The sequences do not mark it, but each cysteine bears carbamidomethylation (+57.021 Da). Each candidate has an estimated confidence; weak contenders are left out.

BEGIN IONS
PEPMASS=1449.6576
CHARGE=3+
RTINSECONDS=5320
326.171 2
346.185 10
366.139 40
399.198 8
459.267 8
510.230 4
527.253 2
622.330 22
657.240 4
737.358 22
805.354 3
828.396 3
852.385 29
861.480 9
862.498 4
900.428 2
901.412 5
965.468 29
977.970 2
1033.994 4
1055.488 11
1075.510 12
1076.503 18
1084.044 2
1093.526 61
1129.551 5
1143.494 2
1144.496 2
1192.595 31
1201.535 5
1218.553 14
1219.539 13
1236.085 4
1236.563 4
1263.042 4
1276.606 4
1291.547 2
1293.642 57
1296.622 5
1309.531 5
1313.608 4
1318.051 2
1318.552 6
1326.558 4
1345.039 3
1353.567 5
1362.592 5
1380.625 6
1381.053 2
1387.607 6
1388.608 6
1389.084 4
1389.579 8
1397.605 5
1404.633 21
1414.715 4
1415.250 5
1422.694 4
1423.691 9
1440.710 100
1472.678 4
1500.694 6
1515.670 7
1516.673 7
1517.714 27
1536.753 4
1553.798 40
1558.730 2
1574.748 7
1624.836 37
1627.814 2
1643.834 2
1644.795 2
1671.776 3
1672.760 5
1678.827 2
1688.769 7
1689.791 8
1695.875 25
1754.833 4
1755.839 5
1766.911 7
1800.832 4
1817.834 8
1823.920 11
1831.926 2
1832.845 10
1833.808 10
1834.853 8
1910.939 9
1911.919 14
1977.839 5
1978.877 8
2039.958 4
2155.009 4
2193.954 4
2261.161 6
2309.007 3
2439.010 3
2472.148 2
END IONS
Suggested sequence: NGNLQYDLHYWLGNECSQDESGAAAIFTVQLDDYLNGR (very strong)
Chemical formula: C189H276N52O65S; Calculated mass: 4345.9611 Da; Backbone bonds with an ion: 28 of 37; Observed mass: 4345.951 Da; Order taken from the database: N1-L4, Y6-D7, L8-H9, S17-Q18, D19-E20, N36-R38
Fragment assignments: 346.185: y3+ | 399.198: b4+ | 459.267: y4+ | 510.230: b5-NH3+ | 527.253: b5+ | 622.330: y5+ | 737.358: y6+ | 805.354: b7+ | 852.385: y7+ | 900.428: b8-H2O+ | 901.412: b8-NH3+ | 965.468: y8+ | 1055.488: b9+ | 1075.510: y9-H2O+ | 1076.503: y9-NH3+ | 1093.526: y9+ | 1192.595: y10+ | 1201.535: b10-NH3+ | 1218.553: b10+ | 1276.606: y11-NH3+ | 1293.642: y11+ | 1318.051: b23-NH3++ | 1318.552: b23-NH3++ isotope | 1326.558: b23++ | 1353.567: b24-NH3++ | 1387.607: b11-NH3+ | 1388.608: b11-NH3+ isotope | 1389.084: b25-NH3++ | 1389.579: b25-NH3++ isotope | 1397.605: b25++ | 1404.633: b11+ | 1422.694: y12-H2O+ | 1423.691: y12-NH3+ | 1440.710: y12+ | 1500.694: b12-NH3+ | 1517.714: b12+ | 1536.753: y13-NH3+ | 1553.798: y13+ | 1574.748: b13+ | 1624.836: y14+ | 1678.827: y15-NH3+ | 1688.769: b14+ | 1695.875: y15+ | 1766.911: y16+ | 1817.834: b15+ | 1823.920: y17+ | 1910.939: y18+ | 1977.839: b16+ | 2155.009: y20+

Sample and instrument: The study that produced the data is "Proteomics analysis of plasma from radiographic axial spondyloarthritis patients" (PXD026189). The sample was obtained from Homo sapiens. Recorded for this sample: material: depleted plasma; treatment: adalimumab; clinical group: axial spondyloarthritis, non-responder. The digesting enzyme was trypsin. Instrument | Q Exactive HF.